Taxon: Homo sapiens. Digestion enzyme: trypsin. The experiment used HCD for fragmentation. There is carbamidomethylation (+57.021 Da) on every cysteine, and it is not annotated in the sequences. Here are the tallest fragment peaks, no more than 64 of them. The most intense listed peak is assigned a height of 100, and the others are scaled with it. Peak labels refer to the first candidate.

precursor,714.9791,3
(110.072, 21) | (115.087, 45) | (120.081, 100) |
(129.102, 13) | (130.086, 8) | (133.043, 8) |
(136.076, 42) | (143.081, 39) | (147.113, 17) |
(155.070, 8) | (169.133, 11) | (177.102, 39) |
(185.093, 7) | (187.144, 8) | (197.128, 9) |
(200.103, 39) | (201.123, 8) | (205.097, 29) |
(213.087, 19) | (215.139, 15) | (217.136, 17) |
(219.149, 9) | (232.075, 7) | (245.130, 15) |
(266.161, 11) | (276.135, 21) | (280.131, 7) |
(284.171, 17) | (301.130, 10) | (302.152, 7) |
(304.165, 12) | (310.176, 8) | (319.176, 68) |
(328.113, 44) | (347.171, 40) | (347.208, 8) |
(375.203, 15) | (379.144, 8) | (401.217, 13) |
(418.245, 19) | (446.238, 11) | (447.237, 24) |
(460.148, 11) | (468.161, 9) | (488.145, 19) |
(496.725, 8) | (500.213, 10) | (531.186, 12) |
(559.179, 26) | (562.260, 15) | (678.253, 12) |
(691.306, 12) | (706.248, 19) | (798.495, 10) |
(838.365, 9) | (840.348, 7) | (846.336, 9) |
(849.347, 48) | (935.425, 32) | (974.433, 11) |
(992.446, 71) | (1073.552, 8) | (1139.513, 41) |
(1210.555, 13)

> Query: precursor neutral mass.
Neutral mass: 2141.915 Da; formula: (m/z − 1.00728) × 3.

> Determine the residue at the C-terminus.
Lysine (K).

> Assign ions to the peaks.
147.11 (y1), 284.17 (y2), 447.24 (y3), 562.26 (y4), 691.31 (y5), 838.37 (y6), 935.43 (y7), 992.45 (y8), 496.73 (y8²⁺), 1139.51 (y9), 1210.56 (y10), 849.35 (y14²⁺), 143.08 (b2), 200.10 (b3), 347.17 (b4), 446.24 (b5), 129.10 (y1-H2O), 130.09 (y1-NH3), 266.16 (y2-H2O), 974.43 (y8-H2O), 840.35 (y14-H2O²⁺), 115.09 (a2), 319.18 (a4), 418.25 (a5), 169.13 (internal-VP-CO), 177.10 (internal-GF-CO), 185.09 (internal-PD-CO), 197.13 (internal-VP), 205.10 (internal-GF), 213.09 (internal-PD), 232.08 (internal-CA), 245.13 (internal-PF), 276.14 (internal-AGF), 301.13 (internal-YH), 302.15 (internal-FGP), 304.17 (internal-GFV), 328.11 (internal-PDD), 375.20 (internal-AGFV), 379.14 (internal-CAF), 401.22 (internal-GFVP), 488.15 (internal-PDDC), 559.18 (internal-PDDCA), 706.25 (internal-PDDCAF), 110.07 (imm. H), 120.08 (imm. F), 133.04 (imm. C(cam)), 136.08 (imm. Y)

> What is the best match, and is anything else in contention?
  AAGFVPDDCAFGPFEDYHK	0.99

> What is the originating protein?
Dynein axonemal heavy chain 6 (DNAH6, Q9C0G6), residues 381 to 399.

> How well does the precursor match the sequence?
The calculated value is m/z 714.9790, and the resulting error is +0.1 ppm.

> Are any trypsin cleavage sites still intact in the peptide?
Zero.

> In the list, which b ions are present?
b2, b3, b4 and b5.